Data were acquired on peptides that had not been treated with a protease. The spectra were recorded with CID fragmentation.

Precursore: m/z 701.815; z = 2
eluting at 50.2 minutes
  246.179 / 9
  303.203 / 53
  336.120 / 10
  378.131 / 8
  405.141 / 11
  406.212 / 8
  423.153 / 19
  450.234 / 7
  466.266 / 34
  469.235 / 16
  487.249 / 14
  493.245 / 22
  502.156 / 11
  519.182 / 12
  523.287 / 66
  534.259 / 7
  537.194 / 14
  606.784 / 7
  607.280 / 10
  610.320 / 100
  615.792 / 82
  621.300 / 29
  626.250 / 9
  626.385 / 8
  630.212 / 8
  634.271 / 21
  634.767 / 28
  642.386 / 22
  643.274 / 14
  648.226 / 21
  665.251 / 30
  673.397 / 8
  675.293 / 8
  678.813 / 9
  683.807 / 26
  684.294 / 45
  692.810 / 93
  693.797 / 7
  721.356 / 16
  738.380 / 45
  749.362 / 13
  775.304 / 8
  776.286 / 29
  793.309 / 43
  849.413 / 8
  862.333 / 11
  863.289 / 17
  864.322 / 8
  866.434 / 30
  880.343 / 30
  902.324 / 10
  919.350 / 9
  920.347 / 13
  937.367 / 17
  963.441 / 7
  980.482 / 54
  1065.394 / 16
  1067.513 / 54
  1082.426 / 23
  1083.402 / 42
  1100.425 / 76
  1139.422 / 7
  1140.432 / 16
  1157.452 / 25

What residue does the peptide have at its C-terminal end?
Residue: valine (V).

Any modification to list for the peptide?
No modifications to list.

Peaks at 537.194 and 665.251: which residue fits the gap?
It works out to 128.057, which fits glutamine (Q) (residue mass 128.059).

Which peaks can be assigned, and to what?
246.179,y2+
303.203,y3+
466.266,y4+
523.287,y5+
610.320,y6+
738.380,y7+
866.434,y8+
980.482,y9+
1067.513,y10+
534.259,y10++
615.792,y11++
336.120,b3+
423.153,b4+
537.194,b5+
665.251,b6+
793.309,b7+
880.343,b8+
937.367,b9+
1100.425,b10+
1157.452,b11+
643.274,b12++
721.356,y7-NH3+
849.413,y8-NH3+
963.441,y9-NH3+
606.784,y11-H2O++
607.280,y11-NH3++
405.141,b4-H2O+
519.182,b5-H2O+
648.226,b6-NH3+
775.304,b7-H2O+
776.286,b7-NH3+
862.333,b8-H2O+
919.350,b9-H2O+
920.347,b9-NH3+
1082.426,b10-H2O+
1083.402,b10-NH3+
1139.422,b11-H2O+
1140.432,b11-NH3+
634.271,b12-H2O++
634.767,b12-NH3++
692.810,precursor-H2O++
406.212,internal-GYGK

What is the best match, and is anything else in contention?
GDYSNQQSGYGKV
Certainty: 0.99

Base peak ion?
The annotation at m/z 610.320 is y6+, which stands for the last 6 residues (SGYGKV), charge 1+.

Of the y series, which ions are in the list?
y2, y3, y4, y5, y6, y7, y8, y9, y10 and y11.